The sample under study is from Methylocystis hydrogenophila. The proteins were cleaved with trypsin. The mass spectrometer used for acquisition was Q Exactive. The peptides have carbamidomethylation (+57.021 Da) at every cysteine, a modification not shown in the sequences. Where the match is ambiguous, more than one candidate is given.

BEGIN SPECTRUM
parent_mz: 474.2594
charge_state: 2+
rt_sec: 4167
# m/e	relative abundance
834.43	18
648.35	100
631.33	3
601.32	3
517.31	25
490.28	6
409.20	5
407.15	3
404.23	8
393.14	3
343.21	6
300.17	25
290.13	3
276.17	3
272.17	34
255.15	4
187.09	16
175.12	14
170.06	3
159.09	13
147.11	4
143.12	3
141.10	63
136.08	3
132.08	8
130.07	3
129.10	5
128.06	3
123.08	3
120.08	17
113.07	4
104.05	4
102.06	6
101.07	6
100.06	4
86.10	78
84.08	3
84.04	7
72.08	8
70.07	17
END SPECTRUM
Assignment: LWMLQTR
Estimated confidence: confident, 99%
Alternatives: none close
Mass error: -1.7 ppm; Intensity explained: 63%; Cleavages seen: 6 of 6; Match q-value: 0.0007; Measured neutral mass: 946.504 Da; Residues the ladder does not order: none
Peak assignments:
84.04 → Q-NH3 immonium
86.10 → L/I immonium
101.07 → Q immonium
104.05 → M immonium
159.09 → W immonium
175.12 → y1
272.17 → a2
276.17 → y2
300.17 → b2
404.23 → y3
409.20 → y6-NH3 2+
517.31 → y4
631.33 → y5-NH3
648.35 → y5
834.43 → y6